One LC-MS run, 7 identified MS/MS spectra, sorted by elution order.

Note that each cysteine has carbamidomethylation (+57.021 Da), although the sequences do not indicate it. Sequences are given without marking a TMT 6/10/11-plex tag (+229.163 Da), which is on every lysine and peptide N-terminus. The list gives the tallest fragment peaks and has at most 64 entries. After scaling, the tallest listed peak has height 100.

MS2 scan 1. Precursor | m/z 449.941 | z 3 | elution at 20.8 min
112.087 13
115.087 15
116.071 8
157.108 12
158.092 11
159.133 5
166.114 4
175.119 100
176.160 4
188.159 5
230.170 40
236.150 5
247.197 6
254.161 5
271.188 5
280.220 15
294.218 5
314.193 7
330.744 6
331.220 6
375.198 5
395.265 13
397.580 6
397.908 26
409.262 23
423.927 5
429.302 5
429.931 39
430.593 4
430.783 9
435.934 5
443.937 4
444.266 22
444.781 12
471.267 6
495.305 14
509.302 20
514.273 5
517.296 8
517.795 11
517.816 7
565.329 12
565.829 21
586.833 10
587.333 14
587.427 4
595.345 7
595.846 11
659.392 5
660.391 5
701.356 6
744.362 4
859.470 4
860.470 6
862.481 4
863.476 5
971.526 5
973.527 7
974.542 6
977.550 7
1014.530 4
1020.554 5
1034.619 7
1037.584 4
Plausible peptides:
1) KTEAERR (very high)
Formula: C51[13C]8H104N16[15N]2O17
Share of listed intensity explained: 43%
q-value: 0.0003
Measured neutral mass: 1346.801 Da
Annotation:
112.087 13 imm R-NH3
115.087 15 unassigned
116.071 8 unassigned
157.108 12 y1-H2O+
158.092 11 y1-NH3+
159.133 5 unassigned
166.114 4 y2++
175.119 100 y1+
176.160 4 unassigned
188.159 5 unassigned
230.170 40 intact tag
236.150 5 unassigned
247.197 6 unassigned
254.161 5 unassigned
271.188 5 unassigned
280.220 15 unassigned
294.218 5 b1++
314.193 7 y2-NH3+
330.744 6 unassigned
331.220 6 y2+
375.198 5 unassigned
395.265 13 unassigned
397.580 6 unassigned
397.908 26 unassigned
409.262 23 b3++
423.927 5 unassigned
429.302 5 unassigned
429.931 39 unassigned
430.593 4 unassigned
430.783 9 unassigned
435.934 5 unassigned
443.937 4 precursor-H2O+++
444.266 22 precursor-NH3+++
444.781 12 b4++
471.267 6 unassigned
495.305 14 unassigned
509.302 20 b5++
514.273 5 y4-NH3+
517.296 8 unassigned
517.795 11 unassigned
517.816 7 unassigned
565.329 12 unassigned
565.829 21 unassigned
586.833 10 unassigned
587.333 14 unassigned
587.427 4 b1+
595.345 7 unassigned
595.846 11 unassigned
659.392 5 unassigned
660.391 5 unassigned
701.356 6 unassigned
744.362 4 y6-NH3+
859.470 4 unassigned
860.470 6 unassigned
862.481 4 unassigned
863.476 5 unassigned
971.526 5 unassigned
973.527 7 unassigned
974.542 6 unassigned
977.550 7 unassigned
1014.530 4 unassigned
1020.554 5 unassigned
1034.619 7 unassigned
1037.584 4 unassigned

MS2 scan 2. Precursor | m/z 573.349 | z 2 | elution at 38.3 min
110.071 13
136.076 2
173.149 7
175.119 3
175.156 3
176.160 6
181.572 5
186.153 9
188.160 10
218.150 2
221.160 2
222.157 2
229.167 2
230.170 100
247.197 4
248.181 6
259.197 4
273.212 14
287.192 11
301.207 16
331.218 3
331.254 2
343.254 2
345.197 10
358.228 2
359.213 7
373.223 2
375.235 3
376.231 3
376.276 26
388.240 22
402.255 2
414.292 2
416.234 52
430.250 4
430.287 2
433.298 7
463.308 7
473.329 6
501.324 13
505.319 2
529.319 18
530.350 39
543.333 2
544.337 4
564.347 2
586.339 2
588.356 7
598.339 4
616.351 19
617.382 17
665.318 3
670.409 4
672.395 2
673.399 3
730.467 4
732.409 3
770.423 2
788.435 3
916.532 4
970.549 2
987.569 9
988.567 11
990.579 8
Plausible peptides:
1) GEISPGK (very high)
Formula: C45[13C]8H90N10[15N]2O15
Share of listed intensity explained: 61%
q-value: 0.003
Measured neutral mass: 1144.683 Da
Annotation:
110.071 13 unassigned
136.076 2 unassigned
173.149 7 unassigned
175.119 3 unassigned
175.156 3 unassigned
176.160 6 unassigned
181.572 5 unassigned
186.153 9 unassigned
188.160 10 unassigned
218.150 2 unassigned
221.160 2 unassigned
222.157 2 unassigned
229.167 2 unassigned
230.170 100 intact tag
247.197 4 unassigned
248.181 6 unassigned
259.197 4 a1+
273.212 14 unassigned
287.192 11 b1+
301.207 16 unassigned
331.218 3 unassigned
331.254 2 unassigned
343.254 2 unassigned
345.197 10 unassigned
358.228 2 unassigned
359.213 7 unassigned
373.223 2 unassigned
375.235 3 unassigned
376.231 3 unassigned
376.276 26 y1+
388.240 22 a2+
402.255 2 unassigned
414.292 2 unassigned
416.234 52 b2+
430.250 4 unassigned
430.287 2 unassigned
433.298 7 y2+
463.308 7 unassigned
473.329 6 unassigned
501.324 13 a3+
505.319 2 unassigned
529.319 18 b3+
530.350 39 y3+
543.333 2 unassigned
544.337 4 unassigned
564.347 2 precursor-H2O++
586.339 2 unassigned
588.356 7 a4+
598.339 4 b4-H2O+
616.351 19 b4+
617.382 17 y4+
665.318 3 unassigned
670.409 4 unassigned
672.395 2 unassigned
673.399 3 unassigned
730.467 4 y5+
732.409 3 unassigned
770.423 2 b6+
788.435 3 unassigned
916.532 4 unassigned
970.549 2 unassigned
987.569 9 unassigned
988.567 11 unassigned
990.579 8 unassigned

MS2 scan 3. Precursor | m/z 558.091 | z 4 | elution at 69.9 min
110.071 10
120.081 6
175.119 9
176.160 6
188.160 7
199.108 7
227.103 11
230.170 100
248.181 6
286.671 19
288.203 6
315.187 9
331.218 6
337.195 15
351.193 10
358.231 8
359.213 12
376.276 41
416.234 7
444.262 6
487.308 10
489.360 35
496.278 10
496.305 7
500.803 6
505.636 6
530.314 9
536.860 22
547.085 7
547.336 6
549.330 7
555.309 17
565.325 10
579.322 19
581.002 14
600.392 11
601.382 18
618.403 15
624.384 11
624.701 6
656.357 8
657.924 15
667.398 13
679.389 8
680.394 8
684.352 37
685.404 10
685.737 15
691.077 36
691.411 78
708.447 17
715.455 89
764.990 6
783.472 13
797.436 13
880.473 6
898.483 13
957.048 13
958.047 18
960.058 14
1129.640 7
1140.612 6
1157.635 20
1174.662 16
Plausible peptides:
1) EGRELTLEKPELK (very high)
Formula: C91[13C]12H176N21[15N]3O29
Share of listed intensity explained: 61%
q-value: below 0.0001
Measured neutral mass: 2228.335 Da
Annotation:
110.071 10 unassigned
120.081 6 unassigned
175.119 9 unassigned
176.160 6 unassigned
188.160 7 unassigned
199.108 7 internal-PE-CO
227.103 11 internal-PE
230.170 100 intact tag
248.181 6 unassigned
286.671 19 b3++
288.203 6 unassigned
315.187 9 unassigned
331.218 6 a1+
337.195 15 unassigned
351.193 10 b4++
358.231 8 y4++
359.213 12 b1+
376.276 41 y1+
416.234 7 b2+
444.262 6 unassigned
487.308 10 internal-EK
489.360 35 y2+
496.278 10 unassigned
496.305 7 unassigned
500.803 6 unassigned
505.636 6 b9+++
530.314 9 unassigned
536.860 22 y5++
547.085 7 unassigned
547.336 6 unassigned
549.330 7 unassigned
555.309 17 b3-NH3+
565.325 10 unassigned
579.322 19 b8++
581.002 14 b11+++
600.392 11 y3-H2O+
601.382 18 y6++
618.403 15 y3+
624.384 11 y12+++
624.701 6 unassigned
656.357 8 unassigned
657.924 15 y7++
667.398 13 unassigned
679.389 8 unassigned
680.394 8 unassigned
684.352 37 b4-NH3+
685.404 10 unassigned
685.737 15 unassigned
691.077 36 unassigned
691.411 78 unassigned
708.447 17 y8++
715.455 89 y4+
764.990 6 y9++
783.472 13 unassigned
797.436 13 b5-NH3+
880.473 6 unassigned
898.483 13 b6-NH3+
957.048 13 unassigned
958.047 18 unassigned
960.058 14 unassigned
1129.640 7 a8+
1140.612 6 b8-NH3+
1157.635 20 b8+
1174.662 16 unassigned

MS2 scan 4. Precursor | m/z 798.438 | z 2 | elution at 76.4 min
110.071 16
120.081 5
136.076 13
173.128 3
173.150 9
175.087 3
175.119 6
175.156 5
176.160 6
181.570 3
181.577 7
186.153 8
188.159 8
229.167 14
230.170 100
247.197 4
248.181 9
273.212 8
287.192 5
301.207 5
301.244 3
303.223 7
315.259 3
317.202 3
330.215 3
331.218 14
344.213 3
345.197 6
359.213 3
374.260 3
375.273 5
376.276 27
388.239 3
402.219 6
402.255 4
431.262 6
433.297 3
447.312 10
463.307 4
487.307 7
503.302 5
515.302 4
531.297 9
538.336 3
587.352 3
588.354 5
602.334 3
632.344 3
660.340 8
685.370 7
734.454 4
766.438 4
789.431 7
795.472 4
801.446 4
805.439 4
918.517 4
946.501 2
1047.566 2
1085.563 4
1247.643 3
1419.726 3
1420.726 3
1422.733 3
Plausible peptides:
1) DGISM(ox)LTADAK (very high)
Formula: C62[13C]8H120N14[15N]2O23S
Share of listed intensity explained: 41%
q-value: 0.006
Measured neutral mass: 1594.861 Da
Annotation:
110.071 16 unassigned
120.081 5 unassigned
136.076 13 unassigned
173.128 3 unassigned
173.150 9 unassigned
175.087 3 unassigned
175.119 6 unassigned
175.156 5 unassigned
176.160 6 unassigned
181.570 3 unassigned
181.577 7 unassigned
186.153 8 unassigned
188.159 8 unassigned
229.167 14 unassigned
230.170 100 intact tag
247.197 4 unassigned
248.181 9 unassigned
273.212 8 unassigned
287.192 5 unassigned
301.207 5 unassigned
301.244 3 unassigned
303.223 7 unassigned
315.259 3 unassigned
317.202 3 a1+
330.215 3 unassigned
331.218 14 unassigned
344.213 3 unassigned
345.197 6 b1+
359.213 3 unassigned
374.260 3 unassigned
375.273 5 unassigned
376.276 27 y1+
388.239 3 unassigned
402.219 6 b2+
402.255 4 unassigned
431.262 6 unassigned
433.297 3 unassigned
447.312 10 y2+
463.307 4 unassigned
487.307 7 a3+
503.302 5 unassigned
515.302 4 b3+
531.297 9 unassigned
538.336 3 unassigned
587.352 3 unassigned
588.354 5 unassigned
602.334 3 b4+
632.344 3 unassigned
660.340 8 unassigned
685.370 7 b5-CH4SO+
734.454 4 unassigned
766.438 4 precursor-CH4SO++
789.431 7 precursor-H2O++
795.472 4 unassigned
801.446 4 unassigned
805.439 4 unassigned
918.517 4 unassigned
946.501 2 unassigned
1047.566 2 unassigned
1085.563 4 b9-CH4SO+
1247.643 3 unassigned
1419.726 3 unassigned
1420.726 3 unassigned
1422.733 3 unassigned

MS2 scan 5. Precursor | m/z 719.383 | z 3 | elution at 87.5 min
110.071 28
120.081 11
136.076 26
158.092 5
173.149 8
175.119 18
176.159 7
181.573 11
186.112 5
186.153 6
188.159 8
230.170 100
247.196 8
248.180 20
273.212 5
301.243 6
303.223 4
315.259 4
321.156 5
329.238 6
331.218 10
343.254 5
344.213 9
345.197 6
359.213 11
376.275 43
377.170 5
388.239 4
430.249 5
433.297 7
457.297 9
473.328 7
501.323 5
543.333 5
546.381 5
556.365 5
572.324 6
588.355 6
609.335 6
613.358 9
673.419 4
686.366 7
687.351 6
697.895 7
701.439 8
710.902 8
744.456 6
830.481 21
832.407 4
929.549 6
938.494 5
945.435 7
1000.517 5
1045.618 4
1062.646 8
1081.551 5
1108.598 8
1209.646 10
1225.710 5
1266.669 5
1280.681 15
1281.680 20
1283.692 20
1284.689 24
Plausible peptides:
1) NLDDEEFLQQYRK (very high)
Formula: C90[13C]8H152N22[15N]2O30
Share of listed intensity explained: 32%
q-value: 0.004
Measured neutral mass: 2155.127 Da
Annotation:
110.071 28 unassigned
120.081 11 imm F
136.076 26 imm Y
158.092 5 unassigned
173.149 8 unassigned
175.119 18 unassigned
176.159 7 unassigned
181.573 11 unassigned
186.112 5 unassigned
186.153 6 unassigned
188.159 8 unassigned
230.170 100 intact tag
247.196 8 unassigned
248.180 20 unassigned
273.212 5 unassigned
301.243 6 unassigned
303.223 4 unassigned
315.259 4 unassigned
321.156 5 unassigned
329.238 6 unassigned
331.218 10 unassigned
343.254 5 unassigned
344.213 9 b1+
345.197 6 unassigned
359.213 11 unassigned
376.275 43 y1+
377.170 5 unassigned
388.239 4 unassigned
430.249 5 unassigned
433.297 7 unassigned
457.297 9 b2+
473.328 7 unassigned
501.323 5 unassigned
543.333 5 unassigned
546.381 5 unassigned
556.365 5 unassigned
572.324 6 b3+
588.355 6 unassigned
609.335 6 unassigned
613.358 9 unassigned
673.419 4 unassigned
686.366 7 unassigned
687.351 6 b4+
697.895 7 unassigned
701.439 8 unassigned
710.902 8 unassigned
744.456 6 unassigned
830.481 21 unassigned
832.407 4 unassigned
929.549 6 unassigned
938.494 5 unassigned
945.435 7 b6+
1000.517 5 unassigned
1045.618 4 unassigned
1062.646 8 unassigned
1081.551 5 unassigned
1108.598 8 unassigned
1209.646 10 unassigned
1225.710 5 unassigned
1266.669 5 unassigned
1280.681 15 unassigned
1281.680 20 unassigned
1283.692 20 unassigned
1284.689 24 unassigned
Likely also present: TGLSLEVATYR [z=2] - y1+ 175.119, b2+ 388.239, b3+ 501.323, b4+ 588.355, y5+ 609.335, b5+ 701.439, b6+ 830.481, b7+ 929.549, y8+ 938.494, y10+ 1108.598

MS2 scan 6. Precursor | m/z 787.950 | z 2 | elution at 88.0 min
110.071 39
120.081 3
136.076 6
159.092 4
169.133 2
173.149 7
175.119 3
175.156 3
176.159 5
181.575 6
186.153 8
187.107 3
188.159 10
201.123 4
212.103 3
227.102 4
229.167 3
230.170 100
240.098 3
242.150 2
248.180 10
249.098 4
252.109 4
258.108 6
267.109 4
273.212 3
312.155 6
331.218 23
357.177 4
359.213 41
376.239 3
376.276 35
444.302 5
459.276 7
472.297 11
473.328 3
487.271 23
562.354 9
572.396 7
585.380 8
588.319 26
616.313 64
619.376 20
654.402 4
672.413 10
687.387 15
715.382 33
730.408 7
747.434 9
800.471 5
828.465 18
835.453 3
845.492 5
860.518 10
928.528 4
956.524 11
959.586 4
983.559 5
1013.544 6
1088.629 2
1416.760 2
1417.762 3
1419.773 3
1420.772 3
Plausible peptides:
1) EQEVLQGWK (very high)
Formula: C66[13C]8H117N15[15N]2O20
Share of listed intensity explained: 70%
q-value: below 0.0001
Measured neutral mass: 1573.885 Da
Annotation:
110.071 39 unassigned
120.081 3 unassigned
136.076 6 unassigned
159.092 4 imm W
169.133 2 unassigned
173.149 7 unassigned
175.119 3 unassigned
175.156 3 unassigned
176.159 5 unassigned
181.575 6 unassigned
186.153 8 unassigned
187.107 3 unassigned
188.159 10 unassigned
201.123 4 unassigned
212.103 3 unassigned
227.102 4 unassigned
229.167 3 unassigned
230.170 100 intact tag
240.098 3 internal-QE-H2O
242.150 2 internal-LQ
248.180 10 unassigned
249.098 4 unassigned
252.109 4 unassigned
258.108 6 internal-QE
267.109 4 unassigned
273.212 3 unassigned
312.155 6 unassigned
331.218 23 a1+
357.177 4 internal-QEV
359.213 41 b1+
376.239 3 unassigned
376.276 35 y1+
444.302 5 unassigned
459.276 7 a2+
472.297 11 unassigned
473.328 3 unassigned
487.271 23 b2+
562.354 9 y2+
572.396 7 unassigned
585.380 8 unassigned
588.319 26 a3+
616.313 64 b3+
619.376 20 y3+
654.402 4 unassigned
672.413 10 unassigned
687.387 15 a4+
715.382 33 b4+
730.408 7 y4-NH3+
747.434 9 y4+
800.471 5 a5+
828.465 18 b5+
835.453 3 unassigned
845.492 5 unassigned
860.518 10 y5+
928.528 4 a6+
956.524 11 b6+
959.586 4 y6+
983.559 5 unassigned
1013.544 6 b7+
1088.629 2 y7+
1416.760 2 unassigned
1417.762 3 unassigned
1419.773 3 unassigned
1420.772 3 unassigned

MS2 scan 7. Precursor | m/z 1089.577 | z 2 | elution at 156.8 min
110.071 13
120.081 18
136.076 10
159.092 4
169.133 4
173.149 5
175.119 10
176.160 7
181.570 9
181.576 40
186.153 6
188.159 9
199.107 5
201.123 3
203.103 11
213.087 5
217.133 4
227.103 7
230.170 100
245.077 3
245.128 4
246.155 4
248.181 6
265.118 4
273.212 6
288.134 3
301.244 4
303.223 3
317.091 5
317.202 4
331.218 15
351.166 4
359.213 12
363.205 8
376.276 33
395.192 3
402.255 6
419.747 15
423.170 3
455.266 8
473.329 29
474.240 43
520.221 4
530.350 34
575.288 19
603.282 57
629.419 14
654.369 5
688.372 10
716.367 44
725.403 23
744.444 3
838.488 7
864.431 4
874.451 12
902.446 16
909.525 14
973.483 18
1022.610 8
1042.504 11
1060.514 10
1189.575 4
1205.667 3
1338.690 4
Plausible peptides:
1) EDELWASFLNDVGPK (very high)
Formula: C94[13C]8H154N20[15N]2O30
Share of listed intensity explained: 62%
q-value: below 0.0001
Measured neutral mass: 2177.139 Da
Annotation:
110.071 13 unassigned
120.081 18 imm F
136.076 10 unassigned
159.092 4 imm W
169.133 4 unassigned
173.149 5 unassigned
175.119 10 unassigned
176.160 7 unassigned
181.570 9 unassigned
181.576 40 unassigned
186.153 6 unassigned
188.159 9 unassigned
199.107 5 unassigned
201.123 3 unassigned
203.103 11 unassigned
213.087 5 unassigned
217.133 4 unassigned
227.103 7 unassigned
230.170 100 intact tag
245.077 3 internal-DE
245.128 4 unassigned
246.155 4 unassigned
248.181 6 unassigned
265.118 4 unassigned
273.212 6 unassigned
288.134 3 unassigned
301.244 4 unassigned
303.223 3 unassigned
317.091 5 unassigned
317.202 4 unassigned
331.218 15 a1+
351.166 4 unassigned
359.213 12 b1+
363.205 8 unassigned
376.276 33 y1+
395.192 3 unassigned
402.255 6 unassigned
419.747 15 unassigned
423.170 3 unassigned
455.266 8 unassigned
473.329 29 y2+
474.240 43 b2+
520.221 4 unassigned
530.350 34 y3+
575.288 19 a3+
603.282 57 b3+
629.419 14 y4+
654.369 5 unassigned
688.372 10 a4+
716.367 44 b4+
725.403 23 unassigned
744.444 3 y5+
838.488 7 unassigned
864.431 4 unassigned
874.451 12 a5+
902.446 16 b5+
909.525 14 unassigned
973.483 18 b6+
1022.610 8 unassigned
1042.504 11 b7-H2O+
1060.514 10 b7+
1189.575 4 b8-H2O+
1205.667 3 y9+
1338.690 4 unassigned

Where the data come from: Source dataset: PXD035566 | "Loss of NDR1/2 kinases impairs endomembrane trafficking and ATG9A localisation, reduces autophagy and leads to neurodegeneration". Sampled organism(s): Mus musculus. Recorded for this sample: strain: C57BL/6J background; material: hippocampus; time: postnatal day 20; extract: total proteome (phospho-enrichment flow-through), high-pH reversed-phase fraction; tmt mix: 5 control and 5 Ndr1/2 double knockout hippocampi; fraction: high-pH fraction 4. The sample was digested using trypsin. Instrument and fragmentation method: Orbitrap Eclipse, HCD.